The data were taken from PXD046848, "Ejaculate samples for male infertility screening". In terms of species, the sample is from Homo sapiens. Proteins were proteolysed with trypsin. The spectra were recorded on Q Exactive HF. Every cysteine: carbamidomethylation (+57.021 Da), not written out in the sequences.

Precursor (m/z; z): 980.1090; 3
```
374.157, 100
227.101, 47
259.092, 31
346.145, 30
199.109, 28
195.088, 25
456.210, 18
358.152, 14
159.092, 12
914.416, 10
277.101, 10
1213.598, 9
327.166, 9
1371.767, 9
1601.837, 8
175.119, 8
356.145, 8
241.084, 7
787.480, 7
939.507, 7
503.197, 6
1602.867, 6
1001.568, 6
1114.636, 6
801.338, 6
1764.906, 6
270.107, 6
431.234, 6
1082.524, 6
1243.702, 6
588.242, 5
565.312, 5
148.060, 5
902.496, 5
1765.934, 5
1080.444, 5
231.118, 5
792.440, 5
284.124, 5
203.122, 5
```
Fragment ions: y1 = 148.060, immonium W = 159.092, int(PT) = 199.109, a2 = 203.122, int(EP) = 227.101, b2 = 231.118, y2-H2O = 259.092, y2 = 277.101, int(PTQ) = 327.166, b3 = 346.145, y3-H2O = 356.145, y3 = 374.157, int(PTQE) = 456.210, y4 = 503.197, b8 = 914.416, b10 = 1082.524
Top hit: VMDLPTQEPALGTTCYASGWGSIEPEE
Confidence in the match: good
Mass error: +0.1 ppm
Cleavages seen: 8 of 26
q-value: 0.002
Protein: Prostate-specific antigen (KLK3, P07288)
Location: 138-164
Protein's organism: Homo sapiens
Specificity: one end was not made by the enzyme